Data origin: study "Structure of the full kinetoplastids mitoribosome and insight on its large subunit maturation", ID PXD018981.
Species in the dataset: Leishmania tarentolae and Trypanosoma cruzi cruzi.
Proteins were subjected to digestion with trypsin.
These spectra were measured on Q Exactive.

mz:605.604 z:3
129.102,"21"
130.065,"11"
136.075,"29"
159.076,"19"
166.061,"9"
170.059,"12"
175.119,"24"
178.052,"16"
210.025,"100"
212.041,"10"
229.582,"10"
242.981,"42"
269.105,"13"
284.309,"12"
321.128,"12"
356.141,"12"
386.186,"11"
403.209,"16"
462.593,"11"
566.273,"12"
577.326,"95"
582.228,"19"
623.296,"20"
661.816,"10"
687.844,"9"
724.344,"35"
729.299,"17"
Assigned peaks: y1 175.12, y3 403.21, y4 566.27, y5 623.30, y6 724.34, b2 269.11, b3 356.14, b5 582.23, b6 729.30, y3-NH3 386.19, Imm-Y 136.08
Candidate: HMSPEFNTFTGYPMR (prob. 99%)
PTMs: none
Formula: C81H115N21O23S2
Intensity explained: 34%
Backbone bonds with an ion: 9 of 14
Source protein: Uncharacterized protein (LtaPh_2701800, A0A640KK98)
Position in protein: 58-72
Organism: Leishmania tarentolae
Order taken from the database: H1-M2, P4-E5, N7-F9, P13-M14